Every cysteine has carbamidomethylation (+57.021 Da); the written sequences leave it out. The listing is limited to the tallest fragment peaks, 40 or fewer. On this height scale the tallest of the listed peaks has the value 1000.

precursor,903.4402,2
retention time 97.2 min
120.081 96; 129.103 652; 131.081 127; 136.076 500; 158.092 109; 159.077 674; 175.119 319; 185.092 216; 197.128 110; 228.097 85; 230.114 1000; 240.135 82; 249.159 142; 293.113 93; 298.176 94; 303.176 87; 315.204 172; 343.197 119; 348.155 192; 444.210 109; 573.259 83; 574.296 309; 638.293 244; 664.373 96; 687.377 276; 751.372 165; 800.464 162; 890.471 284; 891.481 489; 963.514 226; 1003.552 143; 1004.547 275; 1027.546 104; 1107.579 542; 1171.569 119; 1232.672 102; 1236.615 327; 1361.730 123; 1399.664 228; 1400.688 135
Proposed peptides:
1) TGALYEGSYLLGTSM(ox)AR (confidence 0.85)
PTMs: oxidation on M15 | Molecular formula: C78H124N20O27S | Calculated monoisotopic mass: 1804.8666 Da | Explained intensity: 55% | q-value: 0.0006 | Protein match: Argininosuccinate synthase (argG, B4F1G8) | Organism: Proteus mirabilis | Residues the ladder does not order: T1-G2, Y5-E6, G7-L10, G12-A16
Peak assignments: y1 (175.119) | y6 (638.293) | y7 (751.372) | y11 (1171.569) | b2 (159.077) | b3 (230.114) | b4 (343.197) | y1-17 (158.092) | y6-64 (574.296) | y7-64 (687.377) | y8-64 (800.464) | y11-64 (1107.579) | y12-64 (1236.615) | a2 (131.081) | a4 (315.204) | imm Y (136.076)

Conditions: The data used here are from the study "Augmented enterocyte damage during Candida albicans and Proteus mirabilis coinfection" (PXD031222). Organisms in this study: Candida albicans and Proteus mirabilis HI4320. The protein sample was treated with trypsin for digestion. The spectra were recorded on Q Exactive HF.